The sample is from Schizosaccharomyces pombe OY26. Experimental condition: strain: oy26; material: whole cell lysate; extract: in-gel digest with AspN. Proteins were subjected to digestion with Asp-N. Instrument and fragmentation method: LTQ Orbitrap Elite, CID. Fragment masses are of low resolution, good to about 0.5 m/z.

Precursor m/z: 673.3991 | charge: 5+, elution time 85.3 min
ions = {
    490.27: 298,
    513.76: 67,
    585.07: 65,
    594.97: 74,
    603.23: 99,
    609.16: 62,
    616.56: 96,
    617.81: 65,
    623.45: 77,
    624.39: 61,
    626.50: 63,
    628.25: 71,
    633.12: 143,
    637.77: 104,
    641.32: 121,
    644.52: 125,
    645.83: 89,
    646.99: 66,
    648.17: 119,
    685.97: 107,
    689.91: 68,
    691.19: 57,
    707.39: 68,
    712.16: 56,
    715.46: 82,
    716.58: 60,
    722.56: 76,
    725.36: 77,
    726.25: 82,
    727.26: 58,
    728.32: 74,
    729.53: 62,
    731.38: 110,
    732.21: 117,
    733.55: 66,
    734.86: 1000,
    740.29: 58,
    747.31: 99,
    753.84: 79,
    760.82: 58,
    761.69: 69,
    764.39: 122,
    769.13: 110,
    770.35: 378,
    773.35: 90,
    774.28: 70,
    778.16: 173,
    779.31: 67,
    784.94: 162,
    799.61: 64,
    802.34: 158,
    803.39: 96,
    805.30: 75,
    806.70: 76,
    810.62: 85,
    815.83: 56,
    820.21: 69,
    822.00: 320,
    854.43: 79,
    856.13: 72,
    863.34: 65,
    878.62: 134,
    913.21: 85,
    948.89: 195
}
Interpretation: DMRQTVAVGVIKAVEKVAPGAAKVTKAAVKAGAK (fairly high, 90%)
PTMs: none
Monoisotopic mass: 3361.9595 Da
Precursor error: -0.1 ppm
Backbone bonds with an ion: 6 of 33
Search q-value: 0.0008
Neutral mass: 3361.959 Da
Explained peaks: y7 at 644.52, y8 at 715.46, b6 at 731.38, b14(2+) or y16(2+) at 734.86, y17(2+) at 770.35, b7 at 802.34, b7+i at 803.39, y26(3+) at 822.00, b17(2+) at 913.21